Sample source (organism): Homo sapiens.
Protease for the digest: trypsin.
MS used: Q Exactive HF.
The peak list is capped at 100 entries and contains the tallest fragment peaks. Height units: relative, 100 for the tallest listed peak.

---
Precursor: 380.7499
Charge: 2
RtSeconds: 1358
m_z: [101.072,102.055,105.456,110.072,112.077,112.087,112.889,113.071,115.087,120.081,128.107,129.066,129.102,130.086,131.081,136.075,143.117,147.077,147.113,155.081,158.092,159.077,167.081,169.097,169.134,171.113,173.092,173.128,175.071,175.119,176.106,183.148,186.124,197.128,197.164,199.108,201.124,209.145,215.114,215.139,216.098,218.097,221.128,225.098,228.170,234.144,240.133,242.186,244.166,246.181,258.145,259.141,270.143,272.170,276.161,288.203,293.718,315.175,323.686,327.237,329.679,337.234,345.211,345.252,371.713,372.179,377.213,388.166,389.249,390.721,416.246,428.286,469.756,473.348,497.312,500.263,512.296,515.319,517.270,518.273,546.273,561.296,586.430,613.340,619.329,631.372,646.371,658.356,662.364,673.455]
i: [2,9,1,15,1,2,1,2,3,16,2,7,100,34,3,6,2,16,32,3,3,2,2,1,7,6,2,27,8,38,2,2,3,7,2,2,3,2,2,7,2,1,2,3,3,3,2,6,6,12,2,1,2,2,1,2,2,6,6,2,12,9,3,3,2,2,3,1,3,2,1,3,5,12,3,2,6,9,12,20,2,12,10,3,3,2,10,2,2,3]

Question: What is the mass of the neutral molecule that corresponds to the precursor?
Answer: It is 759.485 Da, since (m/z − 1.00728) × 2 gives that value.

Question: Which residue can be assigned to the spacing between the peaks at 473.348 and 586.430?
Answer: Subtraction gives 113.082, which matches the residue mass of leucine or isoleucine (L/I) (113.084).

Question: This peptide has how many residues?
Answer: The peptide has 7 residues.

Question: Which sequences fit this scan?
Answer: SSLKVVK
Confidence in the match: firm

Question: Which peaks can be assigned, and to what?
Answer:
y1	147.113
y2	246.181
y3	345.252
y4	473.348
y5	586.430
y5 2+	293.718
y6	673.455
y6 2+	337.234
b2	175.071
b4	416.246
b5	515.319
y1-H2O	129.102
y1-NH3	130.086
y2-H2O	228.170
y3-H2O	327.237
b3-H2O	270.143
b5-H2O	497.312
a2	147.077
int. SLKV	428.286

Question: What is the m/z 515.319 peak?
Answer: The signal at m/z 515.319 corresponds to b5, namely the first 5 residues (SSLKV), charge 1+.